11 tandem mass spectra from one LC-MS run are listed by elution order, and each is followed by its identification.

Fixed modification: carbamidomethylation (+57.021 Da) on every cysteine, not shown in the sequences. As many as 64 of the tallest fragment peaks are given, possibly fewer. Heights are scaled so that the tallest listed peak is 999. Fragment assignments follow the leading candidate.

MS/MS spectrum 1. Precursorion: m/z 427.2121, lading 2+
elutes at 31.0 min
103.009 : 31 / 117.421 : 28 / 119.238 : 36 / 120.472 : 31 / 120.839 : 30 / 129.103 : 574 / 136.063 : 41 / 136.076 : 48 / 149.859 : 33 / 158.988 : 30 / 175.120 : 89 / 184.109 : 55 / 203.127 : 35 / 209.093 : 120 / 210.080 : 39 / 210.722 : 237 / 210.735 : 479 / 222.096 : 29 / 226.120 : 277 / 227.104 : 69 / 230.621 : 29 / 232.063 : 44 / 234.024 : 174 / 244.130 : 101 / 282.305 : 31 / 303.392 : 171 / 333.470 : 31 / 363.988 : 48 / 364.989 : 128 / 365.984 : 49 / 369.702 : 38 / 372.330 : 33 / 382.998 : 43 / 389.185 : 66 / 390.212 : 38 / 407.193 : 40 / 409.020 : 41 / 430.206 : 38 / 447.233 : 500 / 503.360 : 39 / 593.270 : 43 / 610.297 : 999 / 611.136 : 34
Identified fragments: 175.12 is y1 | 390.21 is y3 | 447.23 is y4 | 610.30 is y5 | 369.70 is y6++ | 244.13 is b2 | 407.19 is b3 | 430.21 is y4-NH3 | 593.27 is y5-NH3 | 226.12 is b2-H2O | 227.10 is b2-NH3 | 389.19 is b3-H2O | 136.08 is immonium Y
Sequence: DKYGSQR
Match probability: 99%
Close rivals: -

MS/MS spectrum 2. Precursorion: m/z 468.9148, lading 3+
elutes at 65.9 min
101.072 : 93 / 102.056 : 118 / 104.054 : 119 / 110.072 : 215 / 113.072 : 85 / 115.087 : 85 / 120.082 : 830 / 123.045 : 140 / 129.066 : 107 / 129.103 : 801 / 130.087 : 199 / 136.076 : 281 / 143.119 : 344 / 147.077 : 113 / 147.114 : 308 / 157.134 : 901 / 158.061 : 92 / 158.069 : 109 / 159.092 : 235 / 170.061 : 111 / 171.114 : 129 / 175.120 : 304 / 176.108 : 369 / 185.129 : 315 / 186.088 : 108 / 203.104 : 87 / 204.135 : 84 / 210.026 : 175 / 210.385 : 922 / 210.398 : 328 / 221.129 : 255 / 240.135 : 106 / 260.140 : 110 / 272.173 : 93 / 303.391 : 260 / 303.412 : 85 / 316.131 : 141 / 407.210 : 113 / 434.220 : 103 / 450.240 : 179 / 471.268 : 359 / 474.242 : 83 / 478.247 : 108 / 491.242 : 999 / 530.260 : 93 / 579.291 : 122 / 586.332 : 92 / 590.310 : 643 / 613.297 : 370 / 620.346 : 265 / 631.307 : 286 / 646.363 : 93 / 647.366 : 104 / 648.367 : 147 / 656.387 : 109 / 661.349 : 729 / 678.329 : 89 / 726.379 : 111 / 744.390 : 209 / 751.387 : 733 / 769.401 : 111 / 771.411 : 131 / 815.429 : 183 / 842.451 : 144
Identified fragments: 175.12 is y1 | 434.22 is y3 | 491.24 is y4 | 590.31 is y5 | 661.35 is y6 | 530.26 is b5 | 631.31 is b6 | 744.39 is b7 | 815.43 is b8 | 613.30 is b6-H2O | 726.38 is b7-H2O | 101.07 is immonium Q | 104.05 is immonium M
Sequence: KDQSATIAVGQMR
Match probability: 99%
Close rivals: -

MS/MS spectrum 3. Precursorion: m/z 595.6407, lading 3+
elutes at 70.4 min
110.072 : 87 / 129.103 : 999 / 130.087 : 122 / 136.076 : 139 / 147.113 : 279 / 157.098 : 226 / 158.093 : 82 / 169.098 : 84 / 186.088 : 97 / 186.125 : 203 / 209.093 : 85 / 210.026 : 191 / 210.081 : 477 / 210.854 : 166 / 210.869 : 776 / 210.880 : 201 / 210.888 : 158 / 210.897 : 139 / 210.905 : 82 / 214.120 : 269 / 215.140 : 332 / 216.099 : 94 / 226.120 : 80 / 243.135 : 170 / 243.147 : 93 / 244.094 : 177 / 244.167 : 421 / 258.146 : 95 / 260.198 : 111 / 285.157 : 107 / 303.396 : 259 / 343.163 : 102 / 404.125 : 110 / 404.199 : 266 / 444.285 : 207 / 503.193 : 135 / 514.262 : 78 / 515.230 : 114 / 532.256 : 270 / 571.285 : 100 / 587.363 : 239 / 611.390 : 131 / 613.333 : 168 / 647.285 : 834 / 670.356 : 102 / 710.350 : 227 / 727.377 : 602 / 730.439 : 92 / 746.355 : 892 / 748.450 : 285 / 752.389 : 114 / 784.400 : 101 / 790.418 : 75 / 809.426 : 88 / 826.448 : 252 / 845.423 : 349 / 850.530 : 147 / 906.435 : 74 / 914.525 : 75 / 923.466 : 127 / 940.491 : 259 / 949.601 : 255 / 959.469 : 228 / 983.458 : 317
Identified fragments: 147.11 is y1 | 244.17 is y2 | 404.20 is y3 | 532.26 is y4 | 647.29 is y5 | 746.36 is y6 | 845.42 is y7 | 959.47 is y8 | 157.10 is b2 | 514.26 is b5 | 613.33 is b6 | 727.38 is b7 | 826.45 is b8 | 940.49 is b9 | 130.09 is y1-NH3 | 515.23 is y4-NH3 | 710.35 is b7-NH3 | 809.43 is b8-NH3 | 923.47 is b9-NH3 | 129.10 is a2 | 243.15 is a3 | 186.13 is internal VN-CO | 214.12 is internal VN | 216.10 is internal DQ-CO | 244.09 is internal DQ | 343.16 is internal VDQ | 404.13 is internal DQC | 503.19 is internal VDQC
Sequence: GVNKDVNVNVVDQCPK
Match probability: 99%
Close rivals: -
Looks chimeric with: EIVLRHPSLK [z=2] - 243.14 is b2 | 260.20 is y2 | 444.29 is y4 | 611.39 is b5 | 748.45 is b6 | 850.53 is y7 | 949.60 is y8

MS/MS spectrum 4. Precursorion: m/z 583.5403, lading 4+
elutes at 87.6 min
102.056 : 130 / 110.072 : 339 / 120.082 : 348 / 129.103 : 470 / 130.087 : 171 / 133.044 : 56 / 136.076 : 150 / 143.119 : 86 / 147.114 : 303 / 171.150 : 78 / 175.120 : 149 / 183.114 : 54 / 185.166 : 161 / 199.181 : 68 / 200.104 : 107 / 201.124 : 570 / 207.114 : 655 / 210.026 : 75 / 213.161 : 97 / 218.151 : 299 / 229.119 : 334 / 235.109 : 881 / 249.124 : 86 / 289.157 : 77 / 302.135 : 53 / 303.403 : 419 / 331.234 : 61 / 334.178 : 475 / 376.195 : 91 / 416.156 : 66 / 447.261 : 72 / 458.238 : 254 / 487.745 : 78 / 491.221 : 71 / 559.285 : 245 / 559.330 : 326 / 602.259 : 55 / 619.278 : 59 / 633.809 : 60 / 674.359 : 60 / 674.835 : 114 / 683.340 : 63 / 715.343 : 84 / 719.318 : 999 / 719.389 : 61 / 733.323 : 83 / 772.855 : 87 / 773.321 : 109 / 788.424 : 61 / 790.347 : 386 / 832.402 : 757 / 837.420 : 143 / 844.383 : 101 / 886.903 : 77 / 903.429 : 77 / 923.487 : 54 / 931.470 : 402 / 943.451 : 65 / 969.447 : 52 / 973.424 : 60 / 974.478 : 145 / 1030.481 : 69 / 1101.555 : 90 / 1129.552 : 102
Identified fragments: 147.11 is y1 | 218.15 is y2 | 331.23 is y3 | 559.33 is y5 | 674.36 is y6 | 837.42 is y7 | 974.48 is y8 | 487.75 is y8++ | 229.12 is b2 | 943.45 is b9 | 886.90 is b16++ | 129.10 is y1-H2O | 130.09 is y1-NH3 | 201.12 is a2 | 416.16 is internal HYD | 102.06 is immonium E | 110.07 is immonium H | 136.08 is immonium Y
Sequence: VETGVREGDEVSVHYDPMIAK
Match probability: 90%
Close rivals: -
Looks chimeric with: SFVICTPGER [z=2] - 175.12 is y1 | 235.11 is b2 | 334.18 is b3 | 447.26 is b4 | 458.24 is y4 | 559.29 is y5 | 719.32 is y6 | 832.40 is y7 | 931.47 is y8

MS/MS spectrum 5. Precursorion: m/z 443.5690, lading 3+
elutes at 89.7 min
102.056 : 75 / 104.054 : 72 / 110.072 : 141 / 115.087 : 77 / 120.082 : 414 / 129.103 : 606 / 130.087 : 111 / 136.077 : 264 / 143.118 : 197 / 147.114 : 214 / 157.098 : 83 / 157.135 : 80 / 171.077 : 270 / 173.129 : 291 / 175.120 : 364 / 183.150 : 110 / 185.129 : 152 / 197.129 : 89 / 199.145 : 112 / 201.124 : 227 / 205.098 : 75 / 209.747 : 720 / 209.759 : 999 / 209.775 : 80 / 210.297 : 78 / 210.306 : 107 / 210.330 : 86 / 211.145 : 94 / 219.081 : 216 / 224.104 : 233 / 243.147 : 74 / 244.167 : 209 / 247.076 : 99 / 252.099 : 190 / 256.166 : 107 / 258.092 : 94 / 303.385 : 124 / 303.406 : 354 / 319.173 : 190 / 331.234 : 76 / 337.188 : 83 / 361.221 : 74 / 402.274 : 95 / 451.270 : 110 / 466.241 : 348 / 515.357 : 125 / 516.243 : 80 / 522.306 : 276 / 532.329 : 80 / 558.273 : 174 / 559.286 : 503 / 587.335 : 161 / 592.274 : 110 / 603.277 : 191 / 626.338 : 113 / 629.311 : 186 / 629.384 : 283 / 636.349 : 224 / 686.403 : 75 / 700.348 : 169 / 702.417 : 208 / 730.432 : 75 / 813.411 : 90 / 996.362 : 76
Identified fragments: 147.11 is y1 | 244.17 is y2 | 558.27 is y5 | 629.31 is y6 | 700.35 is y7 | 201.12 is b2 | 129.10 is y1-H2O | 130.09 is y1-NH3 | 173.13 is a2
Sequence: TVSDILAAGPCPK
Match probability: 90%
Close rivals: -

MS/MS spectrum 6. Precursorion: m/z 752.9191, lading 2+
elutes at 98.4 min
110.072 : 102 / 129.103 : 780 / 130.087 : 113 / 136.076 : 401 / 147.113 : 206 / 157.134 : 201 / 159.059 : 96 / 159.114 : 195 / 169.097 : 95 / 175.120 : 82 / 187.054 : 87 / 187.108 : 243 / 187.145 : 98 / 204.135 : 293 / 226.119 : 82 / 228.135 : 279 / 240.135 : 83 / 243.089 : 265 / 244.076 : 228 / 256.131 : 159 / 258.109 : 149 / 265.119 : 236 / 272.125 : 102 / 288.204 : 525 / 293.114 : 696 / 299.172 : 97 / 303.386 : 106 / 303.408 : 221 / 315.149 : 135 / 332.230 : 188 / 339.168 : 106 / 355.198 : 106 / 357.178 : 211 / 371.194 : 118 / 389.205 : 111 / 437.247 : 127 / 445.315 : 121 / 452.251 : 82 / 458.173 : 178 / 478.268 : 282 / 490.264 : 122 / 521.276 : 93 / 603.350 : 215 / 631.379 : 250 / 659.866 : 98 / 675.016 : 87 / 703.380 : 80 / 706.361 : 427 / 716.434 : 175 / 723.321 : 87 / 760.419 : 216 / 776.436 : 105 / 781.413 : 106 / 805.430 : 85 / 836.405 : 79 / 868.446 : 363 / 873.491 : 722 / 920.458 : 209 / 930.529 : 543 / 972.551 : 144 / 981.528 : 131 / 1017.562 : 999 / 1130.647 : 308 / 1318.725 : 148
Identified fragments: 147.11 is y1 | 204.14 is y2 | 332.23 is y3 | 445.32 is y4 | 631.38 is y6 | 760.42 is y7 | 930.53 is y9 | 1017.56 is y10 | 1130.65 is y11 | 1318.73 is y13 | 659.87 is y13++ | 703.38 is y14++ | 187.11 is b2 | 129.10 is y1-H2O | 130.09 is y1-NH3 | 169.10 is b2-H2O | 256.13 is b3-H2O | 357.18 is b4-H2O | 159.11 is a2 | 389.21 is internal SSTL
Sequence: VSSTLSGLEGELKGK
Match probability: 99%
Close rivals: -

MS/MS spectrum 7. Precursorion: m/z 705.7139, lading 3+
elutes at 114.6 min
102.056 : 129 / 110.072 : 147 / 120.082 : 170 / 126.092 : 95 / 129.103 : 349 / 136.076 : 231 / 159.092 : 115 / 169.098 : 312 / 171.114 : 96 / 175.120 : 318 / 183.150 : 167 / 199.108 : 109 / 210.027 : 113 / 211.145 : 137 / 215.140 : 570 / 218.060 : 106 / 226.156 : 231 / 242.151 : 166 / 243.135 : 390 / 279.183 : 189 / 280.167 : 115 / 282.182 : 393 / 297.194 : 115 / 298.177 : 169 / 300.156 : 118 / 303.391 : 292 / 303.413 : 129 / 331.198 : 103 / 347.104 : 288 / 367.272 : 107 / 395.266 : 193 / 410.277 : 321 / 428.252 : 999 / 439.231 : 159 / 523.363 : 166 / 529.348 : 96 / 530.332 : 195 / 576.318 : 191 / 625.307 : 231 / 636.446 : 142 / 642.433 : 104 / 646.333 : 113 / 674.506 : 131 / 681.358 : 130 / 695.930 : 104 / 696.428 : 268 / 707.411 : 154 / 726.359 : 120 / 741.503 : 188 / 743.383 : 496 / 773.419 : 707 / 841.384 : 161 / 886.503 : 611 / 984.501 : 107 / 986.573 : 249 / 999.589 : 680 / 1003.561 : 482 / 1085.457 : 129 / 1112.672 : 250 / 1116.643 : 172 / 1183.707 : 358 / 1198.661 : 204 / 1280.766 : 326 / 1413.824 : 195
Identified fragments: 331.20 is y3 | 428.25 is y4 | 1003.56 is y9 | 1116.64 is y10 | 1413.82 is y13 | 707.41 is y13++ | 243.14 is b2 | 300.16 is b3 | 129.10 is y1-H2O | 215.14 is a2 | 280.17 is internal PTV-H2O | 298.18 is internal PTV | 347.10 is internal EGC | 576.32 is internal PEHLV | 102.06 is immonium E | 110.07 is immonium H
Sequence: LEGCELPTVLPEHLVPPSK
Match probability: 90%
Close rivals: -
Looks chimeric with: KPAIIIGADLLER [z=2] - 175.12 is y1 | 226.16 is b2 | 297.19 is b3 | 410.28 is b4 | 523.36 is b5 | 530.33 is y4 | 636.45 is b6 | 773.42 is y7 | 886.50 is y8 | 999.59 is y9 | 1112.67 is y10 | 1183.71 is y11 | 1280.77 is y12

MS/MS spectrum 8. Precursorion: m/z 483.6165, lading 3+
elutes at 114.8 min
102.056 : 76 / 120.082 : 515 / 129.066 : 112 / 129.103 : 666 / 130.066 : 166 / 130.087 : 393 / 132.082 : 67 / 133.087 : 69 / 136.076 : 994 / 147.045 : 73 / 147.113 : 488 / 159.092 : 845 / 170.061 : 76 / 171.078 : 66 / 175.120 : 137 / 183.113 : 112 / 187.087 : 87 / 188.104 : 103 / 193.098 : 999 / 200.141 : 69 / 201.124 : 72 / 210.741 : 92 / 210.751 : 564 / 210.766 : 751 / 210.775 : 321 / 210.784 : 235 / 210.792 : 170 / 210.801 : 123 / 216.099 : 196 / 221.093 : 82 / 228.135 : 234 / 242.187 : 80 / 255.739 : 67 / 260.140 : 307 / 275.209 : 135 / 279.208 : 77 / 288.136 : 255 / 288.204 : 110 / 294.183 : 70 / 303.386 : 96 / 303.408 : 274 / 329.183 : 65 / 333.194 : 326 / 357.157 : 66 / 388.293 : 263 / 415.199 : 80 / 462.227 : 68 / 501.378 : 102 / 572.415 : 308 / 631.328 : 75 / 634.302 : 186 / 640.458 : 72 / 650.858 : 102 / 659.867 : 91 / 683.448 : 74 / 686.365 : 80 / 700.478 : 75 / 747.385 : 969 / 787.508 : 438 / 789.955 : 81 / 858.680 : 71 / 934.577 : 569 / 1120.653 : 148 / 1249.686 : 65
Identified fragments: 147.11 is y1 | 275.21 is y2 | 388.29 is y3 | 501.38 is y4 | 572.42 is y5 | 700.48 is y6 | 787.51 is y7 | 934.58 is y8 | 1120.65 is y9 | 228.14 is b2 | 329.18 is b3 | 129.10 is y1-H2O | 130.09 is y1-NH3 | 683.45 is y6-NH3 | 659.87 is y11-NH3++ | 200.14 is a2 | 120.08 is immonium F | 159.09 is immonium W
Sequence: INTWFSQAILKK
Match probability: 99%
Close rivals: -

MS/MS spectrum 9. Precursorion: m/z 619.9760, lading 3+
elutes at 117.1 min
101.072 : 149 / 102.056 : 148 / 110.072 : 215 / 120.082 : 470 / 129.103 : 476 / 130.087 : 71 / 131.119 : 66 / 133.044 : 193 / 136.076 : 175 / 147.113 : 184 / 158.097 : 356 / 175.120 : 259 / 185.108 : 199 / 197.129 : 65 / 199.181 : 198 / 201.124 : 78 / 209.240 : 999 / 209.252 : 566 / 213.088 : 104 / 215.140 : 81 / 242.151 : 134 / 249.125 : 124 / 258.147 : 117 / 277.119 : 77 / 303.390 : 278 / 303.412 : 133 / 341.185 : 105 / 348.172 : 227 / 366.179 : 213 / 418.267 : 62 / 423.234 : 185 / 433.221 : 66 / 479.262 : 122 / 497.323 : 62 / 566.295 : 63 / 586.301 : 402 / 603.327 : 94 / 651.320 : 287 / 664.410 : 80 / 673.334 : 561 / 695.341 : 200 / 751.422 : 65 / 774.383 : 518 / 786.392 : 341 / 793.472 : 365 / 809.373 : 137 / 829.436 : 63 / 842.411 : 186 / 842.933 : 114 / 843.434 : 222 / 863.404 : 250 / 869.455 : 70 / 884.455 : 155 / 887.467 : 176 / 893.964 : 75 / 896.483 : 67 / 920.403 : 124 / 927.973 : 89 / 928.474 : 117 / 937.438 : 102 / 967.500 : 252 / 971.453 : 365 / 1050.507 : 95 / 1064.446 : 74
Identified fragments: 175.12 is y1 | 423.23 is y3 | 586.30 is y4 | 673.33 is y5 | 774.38 is y6 | 887.47 is y7 | 366.18 is b3 | 479.26 is b4 | 566.30 is b5 | 695.34 is b6 | 348.17 is b6++ | 842.41 is b7 | 971.45 is b8 | 869.46 is y7-H2O | 201.12 is a2 | 102.06 is immonium E | 110.07 is immonium H | 120.08 is immonium F | 136.08 is immonium Y
Sequence: VEHISEFELTSYTFR
Match probability: 99%
Close rivals: -

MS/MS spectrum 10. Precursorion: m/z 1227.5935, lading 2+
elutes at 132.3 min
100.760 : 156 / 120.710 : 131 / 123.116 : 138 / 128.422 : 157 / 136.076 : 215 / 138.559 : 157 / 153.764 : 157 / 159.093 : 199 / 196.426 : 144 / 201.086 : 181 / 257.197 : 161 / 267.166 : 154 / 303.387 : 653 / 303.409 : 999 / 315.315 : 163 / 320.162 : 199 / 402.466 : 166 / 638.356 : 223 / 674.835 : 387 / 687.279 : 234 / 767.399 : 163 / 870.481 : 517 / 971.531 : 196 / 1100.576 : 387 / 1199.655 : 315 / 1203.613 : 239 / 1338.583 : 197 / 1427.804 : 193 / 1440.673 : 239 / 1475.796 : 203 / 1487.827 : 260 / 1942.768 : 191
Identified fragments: 870.48 is y8 | 971.53 is y9 | 1100.58 is y10 | 1199.66 is y11 | 1475.80 is y13 | 687.28 is b6 | 136.08 is immonium Y | 159.09 is immonium W
Sequence: DNWAEAYEYLVETPGNRDALK
Match probability: 90%
Close rivals: -

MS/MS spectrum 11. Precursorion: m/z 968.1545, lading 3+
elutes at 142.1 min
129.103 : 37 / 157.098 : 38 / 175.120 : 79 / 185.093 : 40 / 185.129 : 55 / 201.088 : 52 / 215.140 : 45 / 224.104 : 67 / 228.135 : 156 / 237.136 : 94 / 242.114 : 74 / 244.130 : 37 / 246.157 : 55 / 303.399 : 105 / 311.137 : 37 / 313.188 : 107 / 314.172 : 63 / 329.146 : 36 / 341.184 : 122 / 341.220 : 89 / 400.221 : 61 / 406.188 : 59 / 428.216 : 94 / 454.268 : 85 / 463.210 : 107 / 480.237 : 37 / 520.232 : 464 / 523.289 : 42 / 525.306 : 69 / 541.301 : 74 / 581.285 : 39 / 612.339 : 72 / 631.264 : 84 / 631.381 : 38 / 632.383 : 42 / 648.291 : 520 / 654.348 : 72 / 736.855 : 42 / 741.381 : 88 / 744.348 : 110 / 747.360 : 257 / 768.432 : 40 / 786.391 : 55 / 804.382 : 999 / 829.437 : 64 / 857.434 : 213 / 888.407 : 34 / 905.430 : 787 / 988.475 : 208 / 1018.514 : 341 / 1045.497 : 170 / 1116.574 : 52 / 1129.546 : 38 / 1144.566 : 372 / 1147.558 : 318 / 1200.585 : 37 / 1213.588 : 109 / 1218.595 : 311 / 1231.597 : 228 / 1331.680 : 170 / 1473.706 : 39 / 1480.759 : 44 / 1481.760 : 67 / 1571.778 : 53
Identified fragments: 175.12 is y1 | 246.16 is y2 | 406.19 is y3 | 463.21 is y4 | 520.23 is y5 | 648.29 is y6 | 747.36 is y7 | 804.38 is y8 | 905.43 is y9 | 1018.51 is y10 | 1147.56 is y11 | 1218.60 is y12 | 1331.68 is y13 | 237.14 is b2 | 480.24 is b4 | 581.29 is b5 | 744.35 is b6 | 857.43 is b7 | 988.48 is b8 | 1045.50 is b9 | 1144.57 is b10 | 1231.60 is b11 | 736.86 is b14++ | 1571.78 is b15 | 786.39 is b15++ | 631.26 is y6-NH3 | 888.41 is y9-NH3 | 1129.55 is y11-H2O | 1200.59 is y12-H2O | 1213.59 is b11-H2O | 829.44 is a7 | 1116.57 is a10 | 129.10 is internal GV-CO | 157.10 is internal GV | 185.09 is internal SP | 185.13 is internal LA | 201.09 is internal AE | 215.14 is internal LT | 224.10 is internal PSG-H2O | 228.14 is internal VQ | 242.11 is internal PSG | 244.13 is internal GVS | 314.17 is internal LAE | 329.15 is internal SPSG | 341.18 is internal GVSP | 341.22 is internal GVLA | 454.27 is internal PSGVL | 525.31 is internal PSGVLA
Sequence: VHGWTYLMGVSPSGVLAELTGVQGGCAR
Match probability: 99%
Close rivals: -

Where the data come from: The sample is from Drosophila melanogaster. The proteins were cleaved with trypsin. Precursor fragmentation: HCD.